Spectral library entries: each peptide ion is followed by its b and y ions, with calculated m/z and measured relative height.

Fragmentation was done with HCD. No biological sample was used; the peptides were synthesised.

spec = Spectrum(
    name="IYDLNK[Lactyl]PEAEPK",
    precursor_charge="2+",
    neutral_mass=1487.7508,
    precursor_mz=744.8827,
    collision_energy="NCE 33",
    peak_mz=[147.113,244.166,277.155,392.182,444.245,505.266,573.288,670.341,688.341,819.425,870.457,984.500,1097.584,1212.611,1375.674],
    intensity=[32,47,17,54,13,3,4,100,5,6,23,40,19,46,10],
    annotation=["y1","y2","b2","b3","y4","b4","y5","y6","y11(2+)","b6","y7","y8","y9","y10","y11"]
)

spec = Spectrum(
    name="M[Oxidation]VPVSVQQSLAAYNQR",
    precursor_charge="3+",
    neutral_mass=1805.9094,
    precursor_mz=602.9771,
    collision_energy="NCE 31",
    peak_mz=[175.119,247.111,290.646,417.220,418.225,443.232,530.264,580.284,629.333,639.333,651.321,722.358,757.391,780.910,835.442,922.474,972.482,1050.533,1178.591,1277.660,1364.692],
    intensity=[93,45,3,31,14,18,7,49,9,5,75,100,17,10,22,51,3,33,1,1,7],
    annotation=["y1","b2","y4(2+)","y3","y7(2+)","b4","b5","y4","b6","y11(2+)","y5","y6","b7","y14(2+)","y7","y8","b9","y9","y10","y11","y12"]
)

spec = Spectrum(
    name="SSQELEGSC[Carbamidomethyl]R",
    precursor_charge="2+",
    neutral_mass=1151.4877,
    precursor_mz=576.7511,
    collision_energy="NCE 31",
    peak_mz=[175.071,175.119,303.130,304.626,335.150,361.169,422.182,432.173,479.203,489.719,545.257,608.246,674.299,721.330,731.321,818.353,850.372,978.431,1065.463],
    intensity=[18,12,11,1,5,2,12,23,92,2,5,100,1,82,1,1,66,12,1],
    annotation=["b2","y1","b3","y5(2+)","y2","y6(2+)","y3","b4","y4","y8(2+)","b5","y5","b6","y6","b7","b8","y7","y8","y9"]
)